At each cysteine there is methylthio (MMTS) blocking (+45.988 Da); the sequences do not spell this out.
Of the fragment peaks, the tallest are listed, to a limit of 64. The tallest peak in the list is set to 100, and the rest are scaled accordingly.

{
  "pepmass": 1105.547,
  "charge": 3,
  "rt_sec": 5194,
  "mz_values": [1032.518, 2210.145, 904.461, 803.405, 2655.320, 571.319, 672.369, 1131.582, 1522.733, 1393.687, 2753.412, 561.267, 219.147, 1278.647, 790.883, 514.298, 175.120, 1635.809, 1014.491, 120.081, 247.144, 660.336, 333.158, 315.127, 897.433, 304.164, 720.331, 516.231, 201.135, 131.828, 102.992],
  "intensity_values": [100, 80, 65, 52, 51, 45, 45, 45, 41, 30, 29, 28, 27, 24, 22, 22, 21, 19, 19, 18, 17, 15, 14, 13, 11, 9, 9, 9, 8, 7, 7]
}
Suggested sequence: VFGQEVSFSEIDKNVIEDFVQTMTGPLER
Certainty: secure, 99%
Other possibilities: nothing close
Modified residues: none | Molecular formula: C147H228N36O49S | Monoisotopic mass: 3313.6177 Da | Intensity explained: 82% | Backbone bonds with an ion: 17 of 28 | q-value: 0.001 | Measured neutral mass: 3313.619 Da
What each peak is: 175.120 = y1 +R; 514.298 = y4 +PLE; 571.319 = y5 +G; 672.369 = y6 +T; 803.405 = y7 +M; 904.461 = y8 +T; 1032.518 = y9 +Q; 1131.582 = y10 +V; 1278.647 = y11 +F; 1393.687 = y12 +D; 1522.733 = y13 +E; 1635.809 = y14 +I; 2655.320 = y23; 247.144 = b2 +VF; 304.164 = b3 +G; 561.267 = b5 +QE; 660.336 = b6 +V; 790.883 = b14^2; 1014.491 = y9-H2O; 219.147 = a2; 315.127 = GQE internal; 333.158 = FGQ internal; 120.081 = Imm-F

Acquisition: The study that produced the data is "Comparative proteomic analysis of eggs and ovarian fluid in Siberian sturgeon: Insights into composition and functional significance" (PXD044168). Sample: Acipenser baerii. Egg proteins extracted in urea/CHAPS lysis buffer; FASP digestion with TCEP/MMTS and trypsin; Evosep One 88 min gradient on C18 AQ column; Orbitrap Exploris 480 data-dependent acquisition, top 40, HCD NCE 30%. Digestion was done with trypsin. Instrument for these spectra: Orbitrap Exploris 480.